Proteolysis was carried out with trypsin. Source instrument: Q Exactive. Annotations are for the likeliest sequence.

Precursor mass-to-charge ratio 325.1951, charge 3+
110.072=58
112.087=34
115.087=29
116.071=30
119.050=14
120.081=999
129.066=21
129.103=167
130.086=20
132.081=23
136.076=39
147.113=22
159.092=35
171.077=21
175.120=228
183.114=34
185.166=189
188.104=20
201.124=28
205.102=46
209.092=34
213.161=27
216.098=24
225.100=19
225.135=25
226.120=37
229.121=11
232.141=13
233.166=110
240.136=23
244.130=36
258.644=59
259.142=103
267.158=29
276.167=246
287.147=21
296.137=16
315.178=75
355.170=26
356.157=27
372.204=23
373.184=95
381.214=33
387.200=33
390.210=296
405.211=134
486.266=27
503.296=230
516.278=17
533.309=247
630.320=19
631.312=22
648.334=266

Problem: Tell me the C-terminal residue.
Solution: Residue: arginine (R).

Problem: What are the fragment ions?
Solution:
175.120: y1 +R
276.167: y2 +T
405.211: y3 +E
533.309: y4 +K
267.158: y4²⁺
648.334: y5 +D
381.214: y6²⁺ +L
213.161: b2 +LV
259.142: y2-NH3
387.200: y3-H2O
516.278: y4-NH3
258.644: y4-NH3²⁺
630.320: y5-H2O
631.312: y5-NH3
372.204: y6-H2O²⁺
185.166: a2
112.087: imm R-NH3

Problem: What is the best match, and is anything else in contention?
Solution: LVLDKETR (prob. 99%)

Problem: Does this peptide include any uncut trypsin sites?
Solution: missed=1; after K5.

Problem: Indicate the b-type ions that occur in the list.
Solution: b2.

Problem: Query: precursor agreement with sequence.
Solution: Using the theoretical m/z of 325.1941, one obtains an error of +3.2 ppm.

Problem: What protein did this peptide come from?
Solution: Uncharacterized protein (HMPREF9195_00378, A0AA87NVM0, Treponema medium), residues 136 to 143.